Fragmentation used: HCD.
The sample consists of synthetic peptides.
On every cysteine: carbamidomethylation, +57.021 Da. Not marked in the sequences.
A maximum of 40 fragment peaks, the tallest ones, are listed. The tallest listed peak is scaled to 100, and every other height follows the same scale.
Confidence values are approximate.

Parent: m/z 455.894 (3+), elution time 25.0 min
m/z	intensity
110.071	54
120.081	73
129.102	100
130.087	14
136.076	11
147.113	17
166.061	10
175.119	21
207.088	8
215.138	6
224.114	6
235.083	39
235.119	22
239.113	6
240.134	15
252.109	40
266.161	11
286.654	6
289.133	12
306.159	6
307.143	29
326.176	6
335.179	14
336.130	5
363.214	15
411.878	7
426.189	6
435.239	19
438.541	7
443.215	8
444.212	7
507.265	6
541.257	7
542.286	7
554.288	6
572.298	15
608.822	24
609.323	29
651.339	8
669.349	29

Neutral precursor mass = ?
From (m/z − 1.00728) × 3 we get 1364.660 Da.

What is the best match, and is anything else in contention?
NHTSEKPHKCK
Posterior probability: 99%

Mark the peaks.
m/z 110.071: imm. H
m/z 129.102: y1-H2O
m/z 130.087: y1-NH3
m/z 147.113: y1
m/z 224.114: a2
m/z 235.083: b2-NH3
m/z 235.119: PH internal
m/z 239.113: HT internal
m/z 252.109: b2
m/z 266.161: HK internal
m/z 286.654: y4++
m/z 289.133: y2-H2O
m/z 307.143: y2
m/z 335.179: y5++
m/z 336.130: b3-NH3
m/z 363.214: KPH internal
m/z 426.189: HKC internal
m/z 435.239: y3
m/z 507.265: y8++
m/z 554.288: y4-H2O
m/z 572.298: y4
m/z 669.349: y5